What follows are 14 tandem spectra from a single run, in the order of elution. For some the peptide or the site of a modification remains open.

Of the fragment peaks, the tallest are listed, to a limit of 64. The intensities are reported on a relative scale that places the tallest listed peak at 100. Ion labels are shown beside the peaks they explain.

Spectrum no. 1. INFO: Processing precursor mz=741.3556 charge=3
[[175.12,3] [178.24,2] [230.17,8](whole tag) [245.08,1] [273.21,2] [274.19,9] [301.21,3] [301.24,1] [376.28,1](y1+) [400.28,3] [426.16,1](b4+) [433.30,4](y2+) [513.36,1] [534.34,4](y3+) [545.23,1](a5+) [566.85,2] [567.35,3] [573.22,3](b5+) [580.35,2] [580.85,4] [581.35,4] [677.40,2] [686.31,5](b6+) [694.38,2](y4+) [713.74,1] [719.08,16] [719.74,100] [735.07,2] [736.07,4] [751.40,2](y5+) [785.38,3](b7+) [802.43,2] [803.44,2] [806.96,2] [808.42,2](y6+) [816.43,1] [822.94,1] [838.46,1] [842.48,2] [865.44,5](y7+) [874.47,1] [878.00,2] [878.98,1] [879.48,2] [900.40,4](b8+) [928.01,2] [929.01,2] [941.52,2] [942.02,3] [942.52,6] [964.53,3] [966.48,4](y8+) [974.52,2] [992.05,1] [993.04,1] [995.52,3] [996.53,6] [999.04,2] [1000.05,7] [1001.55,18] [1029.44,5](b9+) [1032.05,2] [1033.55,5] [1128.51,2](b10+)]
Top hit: HGC[+57.0215]AFLVDEVQTGGGC[+57.0215]TGK[+229.1629]
Confidence in the match: 0.99

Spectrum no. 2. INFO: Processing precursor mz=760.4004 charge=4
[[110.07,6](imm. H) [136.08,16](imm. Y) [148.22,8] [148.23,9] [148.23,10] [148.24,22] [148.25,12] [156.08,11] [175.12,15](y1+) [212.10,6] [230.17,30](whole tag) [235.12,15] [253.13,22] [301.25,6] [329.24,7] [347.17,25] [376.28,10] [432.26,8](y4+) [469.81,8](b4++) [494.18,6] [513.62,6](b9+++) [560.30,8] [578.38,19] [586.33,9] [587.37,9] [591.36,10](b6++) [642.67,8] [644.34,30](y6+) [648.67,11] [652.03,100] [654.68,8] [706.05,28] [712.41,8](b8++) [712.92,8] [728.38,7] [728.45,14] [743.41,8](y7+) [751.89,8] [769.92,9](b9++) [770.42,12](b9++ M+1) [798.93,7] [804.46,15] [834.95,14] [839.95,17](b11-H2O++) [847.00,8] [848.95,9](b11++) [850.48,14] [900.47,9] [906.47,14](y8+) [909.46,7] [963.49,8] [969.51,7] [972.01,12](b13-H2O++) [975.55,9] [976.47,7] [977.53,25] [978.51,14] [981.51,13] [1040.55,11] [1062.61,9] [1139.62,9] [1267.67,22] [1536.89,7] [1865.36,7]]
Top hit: [+229.1629]-K[+229.1629]THIQDNQDGTYTVAYVPDVTGR as its M+2 isotope
Confidence in the match: 0.90

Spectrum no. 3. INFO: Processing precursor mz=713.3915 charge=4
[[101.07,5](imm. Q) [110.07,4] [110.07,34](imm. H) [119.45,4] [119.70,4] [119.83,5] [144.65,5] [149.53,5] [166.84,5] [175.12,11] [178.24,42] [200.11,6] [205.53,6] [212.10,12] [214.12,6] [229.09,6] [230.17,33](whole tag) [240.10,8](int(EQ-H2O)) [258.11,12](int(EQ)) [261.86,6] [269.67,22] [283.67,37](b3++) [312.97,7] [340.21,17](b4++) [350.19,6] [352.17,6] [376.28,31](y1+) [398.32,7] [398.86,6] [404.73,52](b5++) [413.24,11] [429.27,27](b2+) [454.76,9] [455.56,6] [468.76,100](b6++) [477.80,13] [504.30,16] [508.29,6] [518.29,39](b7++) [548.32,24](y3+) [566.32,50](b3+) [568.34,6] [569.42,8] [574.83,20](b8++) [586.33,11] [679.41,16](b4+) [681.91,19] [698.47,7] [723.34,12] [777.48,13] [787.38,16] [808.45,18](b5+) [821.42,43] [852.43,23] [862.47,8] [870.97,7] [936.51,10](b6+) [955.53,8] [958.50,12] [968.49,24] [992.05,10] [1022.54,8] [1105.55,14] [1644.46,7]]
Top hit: [+229.1629]-AQHLEQVLLQQQTHFGTNGDK[+229.1629]
Confidence in the match: 0.90

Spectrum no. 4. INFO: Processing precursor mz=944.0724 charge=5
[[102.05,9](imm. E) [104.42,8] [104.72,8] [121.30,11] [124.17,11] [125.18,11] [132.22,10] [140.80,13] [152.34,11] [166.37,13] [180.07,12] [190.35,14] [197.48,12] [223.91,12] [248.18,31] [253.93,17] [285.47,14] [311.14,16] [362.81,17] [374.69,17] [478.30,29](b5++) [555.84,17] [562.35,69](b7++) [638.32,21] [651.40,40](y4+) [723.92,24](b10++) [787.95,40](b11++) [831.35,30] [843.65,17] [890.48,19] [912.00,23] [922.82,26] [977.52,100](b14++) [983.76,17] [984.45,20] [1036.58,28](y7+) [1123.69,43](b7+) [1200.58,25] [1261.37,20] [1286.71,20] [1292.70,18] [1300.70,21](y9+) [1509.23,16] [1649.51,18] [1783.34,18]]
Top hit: [+229.1629]-AK[+229.1629]PEAPAPPEQYTDPSGSAVSTTGSGDTEQTYTFHGAFK[+229.1629] as its M+1 isotope
Confidence in the match: 0.60
Other possibilities: another sequence or form (0.40)

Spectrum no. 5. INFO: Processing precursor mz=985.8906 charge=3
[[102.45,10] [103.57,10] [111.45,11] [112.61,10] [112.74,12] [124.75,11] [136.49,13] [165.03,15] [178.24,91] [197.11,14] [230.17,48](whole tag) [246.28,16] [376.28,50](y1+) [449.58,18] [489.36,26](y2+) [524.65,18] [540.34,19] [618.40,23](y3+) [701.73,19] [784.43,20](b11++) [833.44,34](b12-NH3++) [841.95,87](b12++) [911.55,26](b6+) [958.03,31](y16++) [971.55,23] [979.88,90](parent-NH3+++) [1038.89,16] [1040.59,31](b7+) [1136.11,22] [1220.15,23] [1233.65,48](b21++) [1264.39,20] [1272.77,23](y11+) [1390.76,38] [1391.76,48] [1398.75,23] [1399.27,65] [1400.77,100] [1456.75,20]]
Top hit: [+229.1629]-IVSRPEELREEDVGTGAGVLEIK[+229.1629] as its M+1 isotope
Confidence in the match: 0.90

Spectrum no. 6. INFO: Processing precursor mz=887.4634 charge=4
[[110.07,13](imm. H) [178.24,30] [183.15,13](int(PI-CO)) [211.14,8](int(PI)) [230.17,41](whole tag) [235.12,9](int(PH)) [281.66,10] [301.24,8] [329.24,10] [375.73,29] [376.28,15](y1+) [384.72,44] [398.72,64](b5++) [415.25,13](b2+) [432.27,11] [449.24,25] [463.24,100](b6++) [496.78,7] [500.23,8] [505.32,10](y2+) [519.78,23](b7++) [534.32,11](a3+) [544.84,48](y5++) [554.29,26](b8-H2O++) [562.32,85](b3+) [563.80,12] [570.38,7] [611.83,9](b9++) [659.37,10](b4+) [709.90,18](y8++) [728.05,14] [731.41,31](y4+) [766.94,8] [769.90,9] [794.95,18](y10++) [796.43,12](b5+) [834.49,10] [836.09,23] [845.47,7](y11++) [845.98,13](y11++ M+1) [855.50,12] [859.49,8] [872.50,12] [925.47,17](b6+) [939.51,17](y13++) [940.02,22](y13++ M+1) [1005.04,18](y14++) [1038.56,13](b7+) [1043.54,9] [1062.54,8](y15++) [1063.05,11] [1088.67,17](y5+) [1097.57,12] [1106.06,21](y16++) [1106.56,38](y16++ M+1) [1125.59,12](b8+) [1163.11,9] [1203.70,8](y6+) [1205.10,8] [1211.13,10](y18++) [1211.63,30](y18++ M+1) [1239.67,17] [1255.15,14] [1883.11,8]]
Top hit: [+229.1629]-QGFPHEISPISDMTSTGLSQDK[+229.1629]PEEK[+229.1629] as its M+1 isotope
Confidence in the match: 0.85
Other possibilities: another sequence or form (0.15)

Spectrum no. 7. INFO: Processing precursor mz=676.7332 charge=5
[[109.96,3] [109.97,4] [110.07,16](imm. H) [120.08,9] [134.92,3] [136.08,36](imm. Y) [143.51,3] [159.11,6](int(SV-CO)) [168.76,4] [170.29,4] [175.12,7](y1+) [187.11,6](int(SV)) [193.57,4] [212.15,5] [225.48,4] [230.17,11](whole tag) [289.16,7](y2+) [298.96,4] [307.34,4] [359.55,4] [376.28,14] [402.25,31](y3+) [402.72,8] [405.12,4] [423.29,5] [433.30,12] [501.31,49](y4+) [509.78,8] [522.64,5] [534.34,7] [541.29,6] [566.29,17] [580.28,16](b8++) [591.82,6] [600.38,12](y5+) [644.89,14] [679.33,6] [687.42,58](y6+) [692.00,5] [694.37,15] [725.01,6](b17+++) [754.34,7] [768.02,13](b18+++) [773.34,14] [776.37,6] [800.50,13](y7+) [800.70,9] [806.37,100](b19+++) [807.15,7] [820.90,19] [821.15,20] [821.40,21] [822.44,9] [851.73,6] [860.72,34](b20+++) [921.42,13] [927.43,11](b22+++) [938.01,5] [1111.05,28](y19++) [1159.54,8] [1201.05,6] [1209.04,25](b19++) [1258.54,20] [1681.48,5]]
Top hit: VGSK[+229.1629]C[+57.0215]C[+57.0215]THPEAERLSC[+57.0215]AEDYLSVVLNR
Confidence in the match: 0.90

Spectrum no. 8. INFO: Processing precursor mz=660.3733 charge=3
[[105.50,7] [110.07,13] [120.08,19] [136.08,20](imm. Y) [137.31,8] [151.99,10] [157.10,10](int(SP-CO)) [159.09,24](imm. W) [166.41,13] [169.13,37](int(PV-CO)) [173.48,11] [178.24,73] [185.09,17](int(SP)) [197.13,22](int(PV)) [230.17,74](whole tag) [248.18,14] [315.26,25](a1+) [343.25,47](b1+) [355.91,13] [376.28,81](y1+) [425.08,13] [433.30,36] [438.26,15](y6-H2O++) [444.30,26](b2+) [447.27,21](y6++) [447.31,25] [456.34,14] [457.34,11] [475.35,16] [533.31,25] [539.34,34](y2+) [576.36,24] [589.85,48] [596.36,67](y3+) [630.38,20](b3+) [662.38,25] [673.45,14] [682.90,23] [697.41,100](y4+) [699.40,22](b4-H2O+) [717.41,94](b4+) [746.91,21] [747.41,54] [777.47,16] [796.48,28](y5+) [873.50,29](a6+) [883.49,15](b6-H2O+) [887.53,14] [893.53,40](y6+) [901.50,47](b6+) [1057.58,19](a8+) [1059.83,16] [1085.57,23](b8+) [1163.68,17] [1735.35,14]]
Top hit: [+229.1629]-LTWSPSPSPVTGYK[+229.1629] as its M+1 isotope
Confidence in the match: 0.99

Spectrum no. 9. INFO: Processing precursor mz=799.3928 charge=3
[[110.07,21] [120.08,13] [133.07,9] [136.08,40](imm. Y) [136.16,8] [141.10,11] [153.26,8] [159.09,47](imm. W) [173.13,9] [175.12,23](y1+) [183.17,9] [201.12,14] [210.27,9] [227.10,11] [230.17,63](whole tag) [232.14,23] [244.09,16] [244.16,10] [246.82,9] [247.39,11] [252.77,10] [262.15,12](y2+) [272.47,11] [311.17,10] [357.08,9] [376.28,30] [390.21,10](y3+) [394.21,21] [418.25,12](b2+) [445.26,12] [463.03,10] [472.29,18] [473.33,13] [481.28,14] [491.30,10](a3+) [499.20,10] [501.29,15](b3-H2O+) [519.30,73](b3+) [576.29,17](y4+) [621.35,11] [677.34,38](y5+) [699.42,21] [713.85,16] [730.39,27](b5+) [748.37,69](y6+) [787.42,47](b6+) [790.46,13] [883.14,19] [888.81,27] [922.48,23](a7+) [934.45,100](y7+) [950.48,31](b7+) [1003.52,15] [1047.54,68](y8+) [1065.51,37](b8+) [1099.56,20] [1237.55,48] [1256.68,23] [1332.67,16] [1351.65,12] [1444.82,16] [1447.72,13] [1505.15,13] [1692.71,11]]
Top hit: [+229.1629]-TSTPNGYDNGIIWATWQSR
Confidence in the match: 0.90

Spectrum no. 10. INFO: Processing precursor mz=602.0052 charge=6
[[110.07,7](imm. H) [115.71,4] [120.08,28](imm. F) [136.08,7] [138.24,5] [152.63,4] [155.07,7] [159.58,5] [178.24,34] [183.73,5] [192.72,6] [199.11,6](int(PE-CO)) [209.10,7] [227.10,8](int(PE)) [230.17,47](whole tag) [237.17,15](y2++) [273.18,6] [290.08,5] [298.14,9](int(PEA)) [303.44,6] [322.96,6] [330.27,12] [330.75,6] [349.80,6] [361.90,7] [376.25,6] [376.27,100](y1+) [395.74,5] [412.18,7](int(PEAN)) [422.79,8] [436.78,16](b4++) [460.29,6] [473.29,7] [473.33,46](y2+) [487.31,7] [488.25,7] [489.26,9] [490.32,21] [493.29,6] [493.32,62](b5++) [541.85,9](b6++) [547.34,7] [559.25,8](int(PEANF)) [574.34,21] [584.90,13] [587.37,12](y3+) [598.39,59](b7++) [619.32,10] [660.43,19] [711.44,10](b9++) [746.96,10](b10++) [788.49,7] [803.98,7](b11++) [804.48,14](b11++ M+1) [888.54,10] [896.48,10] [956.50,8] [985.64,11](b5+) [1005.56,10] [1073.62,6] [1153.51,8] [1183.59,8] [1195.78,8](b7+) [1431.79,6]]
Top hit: [+229.1629]-K[+229.1629]GEVLPLPEANFPSFSLPDHSNALNPK[+229.1629] as its M+1 isotope
Confidence in the match: 0.90

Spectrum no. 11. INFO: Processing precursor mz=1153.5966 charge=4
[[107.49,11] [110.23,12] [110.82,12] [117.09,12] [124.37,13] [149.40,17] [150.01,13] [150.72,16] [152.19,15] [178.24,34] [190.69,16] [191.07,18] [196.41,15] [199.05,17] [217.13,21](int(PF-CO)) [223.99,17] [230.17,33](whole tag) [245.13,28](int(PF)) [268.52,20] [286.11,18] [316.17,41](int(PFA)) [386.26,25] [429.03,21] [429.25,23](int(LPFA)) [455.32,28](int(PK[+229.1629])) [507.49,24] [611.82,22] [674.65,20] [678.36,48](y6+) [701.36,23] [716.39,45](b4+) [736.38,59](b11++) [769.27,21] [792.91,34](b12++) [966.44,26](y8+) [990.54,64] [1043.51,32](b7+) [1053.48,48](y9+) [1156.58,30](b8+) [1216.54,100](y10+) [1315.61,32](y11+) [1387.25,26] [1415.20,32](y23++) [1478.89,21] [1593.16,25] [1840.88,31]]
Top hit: TC[+57.0215]PK[+229.1629]PDDLPFAIVVPVK[+229.1629]ASYDPGEQIVYSC[+57.0215]QPGYVSR
Confidence in the match: 0.90

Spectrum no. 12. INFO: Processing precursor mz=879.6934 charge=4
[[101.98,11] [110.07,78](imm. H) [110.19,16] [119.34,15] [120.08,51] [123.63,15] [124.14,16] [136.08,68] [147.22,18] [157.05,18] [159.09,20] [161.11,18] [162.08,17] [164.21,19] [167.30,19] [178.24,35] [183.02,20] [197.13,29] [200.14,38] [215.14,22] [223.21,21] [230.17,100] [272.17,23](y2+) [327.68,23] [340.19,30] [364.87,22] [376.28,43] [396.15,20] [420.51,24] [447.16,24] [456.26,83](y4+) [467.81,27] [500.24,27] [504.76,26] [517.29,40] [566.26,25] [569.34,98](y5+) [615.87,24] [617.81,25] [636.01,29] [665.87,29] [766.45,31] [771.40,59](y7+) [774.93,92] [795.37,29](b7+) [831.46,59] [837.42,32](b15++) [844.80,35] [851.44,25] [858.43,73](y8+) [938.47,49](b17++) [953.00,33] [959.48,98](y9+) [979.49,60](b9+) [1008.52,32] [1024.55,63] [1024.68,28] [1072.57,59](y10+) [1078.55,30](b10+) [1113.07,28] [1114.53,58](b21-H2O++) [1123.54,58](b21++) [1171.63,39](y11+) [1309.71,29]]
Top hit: IHSQEEALAVMDVLHAMGPDTVVITSSDLPSPR
Confidence in the match: 0.90

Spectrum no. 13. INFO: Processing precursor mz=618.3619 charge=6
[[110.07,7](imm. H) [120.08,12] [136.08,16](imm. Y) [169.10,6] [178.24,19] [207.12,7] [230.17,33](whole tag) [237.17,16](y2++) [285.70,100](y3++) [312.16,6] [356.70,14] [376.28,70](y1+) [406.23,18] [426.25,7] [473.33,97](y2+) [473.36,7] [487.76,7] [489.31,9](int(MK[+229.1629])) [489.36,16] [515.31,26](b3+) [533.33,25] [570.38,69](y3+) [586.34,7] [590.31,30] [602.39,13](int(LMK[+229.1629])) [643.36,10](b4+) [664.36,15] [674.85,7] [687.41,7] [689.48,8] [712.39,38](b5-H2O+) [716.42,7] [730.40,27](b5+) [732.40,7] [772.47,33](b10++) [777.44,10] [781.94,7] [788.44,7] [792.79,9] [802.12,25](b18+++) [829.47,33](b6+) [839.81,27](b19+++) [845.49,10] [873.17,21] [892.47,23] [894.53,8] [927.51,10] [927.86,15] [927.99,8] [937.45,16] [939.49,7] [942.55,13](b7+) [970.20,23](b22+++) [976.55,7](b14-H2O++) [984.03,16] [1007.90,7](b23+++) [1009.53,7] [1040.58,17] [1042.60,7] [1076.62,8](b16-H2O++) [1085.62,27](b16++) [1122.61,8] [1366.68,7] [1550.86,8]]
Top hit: [+229.1629]-AVDQSVLLMK[+229.1629]PEAELSPHLVYELLPPK[+229.1629] as its M+1 isotope
Confidence in the match: 0.99

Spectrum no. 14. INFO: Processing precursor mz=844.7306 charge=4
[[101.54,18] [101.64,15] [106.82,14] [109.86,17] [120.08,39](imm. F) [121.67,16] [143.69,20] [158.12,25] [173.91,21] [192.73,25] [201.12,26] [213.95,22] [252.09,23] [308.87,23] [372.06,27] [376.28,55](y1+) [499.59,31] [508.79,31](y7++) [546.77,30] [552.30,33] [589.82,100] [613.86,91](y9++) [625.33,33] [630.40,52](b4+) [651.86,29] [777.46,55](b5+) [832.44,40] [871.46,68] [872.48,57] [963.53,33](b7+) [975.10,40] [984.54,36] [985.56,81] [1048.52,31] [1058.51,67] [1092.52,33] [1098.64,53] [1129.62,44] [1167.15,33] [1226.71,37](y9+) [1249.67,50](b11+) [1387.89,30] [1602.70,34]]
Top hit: [+229.1629]-SVTIFGESAGAISVSSLILSPIAN[+0.9840]GLFHK[+229.1629] as its M+1 isotope
Confidence in the match: 0.85
Other possibilities: another sequence or form (0.15)

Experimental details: The sample was sourced from Felis catus. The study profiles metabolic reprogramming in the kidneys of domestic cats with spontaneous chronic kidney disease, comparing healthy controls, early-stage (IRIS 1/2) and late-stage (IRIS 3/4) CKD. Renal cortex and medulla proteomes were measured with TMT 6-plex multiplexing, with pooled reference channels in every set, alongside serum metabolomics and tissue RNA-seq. The enzyme used for digestion was trypsin. Acquisition was done on Orbitrap Fusion Lumos.